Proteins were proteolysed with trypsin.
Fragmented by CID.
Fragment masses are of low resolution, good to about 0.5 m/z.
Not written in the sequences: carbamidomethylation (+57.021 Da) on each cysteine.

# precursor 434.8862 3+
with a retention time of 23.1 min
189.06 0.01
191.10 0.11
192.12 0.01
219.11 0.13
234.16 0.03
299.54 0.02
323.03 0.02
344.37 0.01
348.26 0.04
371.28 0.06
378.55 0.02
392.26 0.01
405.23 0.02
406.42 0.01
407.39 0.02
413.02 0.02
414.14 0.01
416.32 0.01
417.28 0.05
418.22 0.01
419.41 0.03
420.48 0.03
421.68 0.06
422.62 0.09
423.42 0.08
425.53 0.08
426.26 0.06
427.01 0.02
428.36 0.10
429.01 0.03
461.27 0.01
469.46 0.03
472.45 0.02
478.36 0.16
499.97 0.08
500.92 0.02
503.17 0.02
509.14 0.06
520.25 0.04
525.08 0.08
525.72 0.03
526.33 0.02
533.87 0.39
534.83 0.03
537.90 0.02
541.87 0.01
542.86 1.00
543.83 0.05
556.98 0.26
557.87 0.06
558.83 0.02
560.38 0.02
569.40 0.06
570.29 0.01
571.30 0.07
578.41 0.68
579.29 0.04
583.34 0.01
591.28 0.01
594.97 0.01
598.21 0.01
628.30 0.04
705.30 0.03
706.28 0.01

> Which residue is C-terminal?
Lysine (K)

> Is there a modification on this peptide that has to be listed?
None to report.

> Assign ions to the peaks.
[(520.25, "y6"), (705.30, "y8"), (542.86, "y11++"), (578.41, "y12++"), (219.11, "b2"), (533.87, "y11-H2O++"), (191.10, "a2"), (478.36, "b9++ or y10++"), (706.28, "y8 13C")]

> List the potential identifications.
1) FAELHGQTAGSGK, probability 99%

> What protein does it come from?
Elongation factor 1-gamma (A0A8W8I0T1), residues 218 to 230 (shared; other genes: 5).

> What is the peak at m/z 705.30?
m/z 705.30, ion y8, the last 8 residues (GQTAGSGK), charge 1+.

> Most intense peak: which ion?
m/z 542.86 represents y11++, namely the last 11 residues (ELHGQTAGSGK), charge 2+.

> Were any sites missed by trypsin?
There are none.